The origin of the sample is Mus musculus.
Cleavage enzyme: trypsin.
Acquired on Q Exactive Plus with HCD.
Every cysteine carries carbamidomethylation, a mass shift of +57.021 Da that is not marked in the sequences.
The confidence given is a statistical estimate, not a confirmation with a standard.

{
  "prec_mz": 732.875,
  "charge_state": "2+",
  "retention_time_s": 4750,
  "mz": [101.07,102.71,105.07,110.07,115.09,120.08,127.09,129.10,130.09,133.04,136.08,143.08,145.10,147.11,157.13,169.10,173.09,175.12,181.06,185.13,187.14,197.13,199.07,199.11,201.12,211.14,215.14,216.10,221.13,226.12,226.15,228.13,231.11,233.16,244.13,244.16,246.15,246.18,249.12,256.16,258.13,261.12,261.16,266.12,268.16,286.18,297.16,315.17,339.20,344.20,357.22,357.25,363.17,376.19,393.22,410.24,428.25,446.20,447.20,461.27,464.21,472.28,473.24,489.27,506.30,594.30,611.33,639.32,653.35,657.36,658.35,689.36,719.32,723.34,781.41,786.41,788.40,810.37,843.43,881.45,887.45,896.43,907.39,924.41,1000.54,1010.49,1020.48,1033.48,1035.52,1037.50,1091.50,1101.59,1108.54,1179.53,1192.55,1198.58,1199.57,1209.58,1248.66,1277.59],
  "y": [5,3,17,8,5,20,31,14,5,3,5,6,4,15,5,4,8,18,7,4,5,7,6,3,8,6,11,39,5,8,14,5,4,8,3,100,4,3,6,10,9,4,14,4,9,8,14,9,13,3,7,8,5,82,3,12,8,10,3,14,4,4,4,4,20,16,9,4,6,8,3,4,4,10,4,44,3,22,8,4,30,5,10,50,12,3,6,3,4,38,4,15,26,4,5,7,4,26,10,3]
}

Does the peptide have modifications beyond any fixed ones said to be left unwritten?
Negative.

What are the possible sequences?
AAITALNSESNFAR, almost certain, 99%

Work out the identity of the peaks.
175.12 = y1, 246.15 = y2, 393.22 = y3, 594.30 = y5, 723.34 = y6, 810.37 = y7, 924.41 = y8, 1037.50 = y9, 1108.54 = y10, 1209.58 = y11, 143.08 = b2, 256.16 = b3, 357.22 = b4, 428.25 = b5, 907.39 = y8-NH3, 1020.48 = y9-NH3, 1091.50 = y10-NH3, 1192.55 = y11-NH3, 339.20 = b4-H2O, 410.24 = b5-H2O, 115.09 = a2, 268.16 = internal-AIT-H2O, 286.18 = internal-AIT, 297.16 = internal-LNS-H2O, 315.17 = internal-LNS, 120.08 = imm(F)